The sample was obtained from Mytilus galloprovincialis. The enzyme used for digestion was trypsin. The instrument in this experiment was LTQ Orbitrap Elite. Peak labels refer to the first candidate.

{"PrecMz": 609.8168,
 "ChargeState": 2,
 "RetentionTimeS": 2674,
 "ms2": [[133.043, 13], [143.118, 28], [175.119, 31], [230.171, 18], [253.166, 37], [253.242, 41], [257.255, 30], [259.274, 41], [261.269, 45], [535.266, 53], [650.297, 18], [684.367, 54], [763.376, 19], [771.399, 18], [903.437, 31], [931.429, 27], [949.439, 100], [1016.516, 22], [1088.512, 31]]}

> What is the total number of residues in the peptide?
10 residues.

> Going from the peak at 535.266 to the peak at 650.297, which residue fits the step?
Taking the difference yields 115.031, in agreement with aspartate (D), residue mass 115.027.

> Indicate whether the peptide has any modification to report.
Yes, carbamidomethylation on C8.

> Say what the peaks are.
133.043 imm C(cam)
175.119 y1
253.166 b2-NH3
535.266 y4
650.297 y5
684.367 b6
763.376 y6
771.399 b7
903.437 a8
931.429 b8
949.439 y8
1088.512 y9-NH3

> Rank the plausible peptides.
LRGEIDSC[Carbamidomethyl]LR, 0.99

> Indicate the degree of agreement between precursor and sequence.
m/z (calc) = 609.8166; error = +0.3 ppm.